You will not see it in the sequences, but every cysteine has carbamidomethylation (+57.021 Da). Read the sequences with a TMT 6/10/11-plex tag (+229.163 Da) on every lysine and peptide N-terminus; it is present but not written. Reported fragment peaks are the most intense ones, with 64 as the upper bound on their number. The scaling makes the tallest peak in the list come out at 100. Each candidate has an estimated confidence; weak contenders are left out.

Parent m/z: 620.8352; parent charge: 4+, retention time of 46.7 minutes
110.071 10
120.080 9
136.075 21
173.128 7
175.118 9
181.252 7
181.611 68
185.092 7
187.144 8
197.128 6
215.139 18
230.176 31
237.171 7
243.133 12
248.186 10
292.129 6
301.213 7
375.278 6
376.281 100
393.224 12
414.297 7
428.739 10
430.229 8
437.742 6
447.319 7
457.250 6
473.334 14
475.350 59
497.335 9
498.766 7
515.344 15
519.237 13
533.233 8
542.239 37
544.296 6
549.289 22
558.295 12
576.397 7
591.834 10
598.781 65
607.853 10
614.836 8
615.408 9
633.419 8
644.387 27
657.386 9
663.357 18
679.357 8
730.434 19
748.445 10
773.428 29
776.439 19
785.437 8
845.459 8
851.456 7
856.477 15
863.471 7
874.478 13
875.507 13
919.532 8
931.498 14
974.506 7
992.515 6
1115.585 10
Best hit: ALTEETGTTIEIEDDGTVK
Conf.: 0.99
Molecular formula: C100[13C]8H180N22[15N]2O41
Matched intensity: 40%
Bonds covered: 14 of 18
From protein: Polyribonucleotide nucleotidyltransferase (pnp, Q8X9M3)
Protein positions: 578-596
Residues whose order the peaks leave open: T8-I12
Fragment matches:
m/z 376.28: y1
m/z 475.35: y2
m/z 576.40: y3
m/z 633.42: y4
m/z 748.45: y5
m/z 863.47: y6
m/z 992.52: y7
m/z 301.21: b1
m/z 414.30: b2
m/z 515.34: b3
m/z 644.39: b4
m/z 773.43: b5
m/z 874.48: b6
m/z 931.50: b7
m/z 615.41: y4-H2O
m/z 730.43: y5-H2O
m/z 845.46: y6-H2O
m/z 974.51: y7-H2O
m/z 544.30: y8-H2O 2+
m/z 497.34: b3-H2O
m/z 856.48: b6-H2O
m/z 1115.59: b9-H2O

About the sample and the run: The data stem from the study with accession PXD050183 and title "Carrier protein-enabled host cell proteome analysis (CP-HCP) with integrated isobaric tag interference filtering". Origin (species): Escherichia coli. The sample: strain: DH5-alpha; material: cell lysate digest; medium: LB broth. The proteins were cleaved with trypsin. Instrument: Orbitrap Fusion; fragmentation: HCD.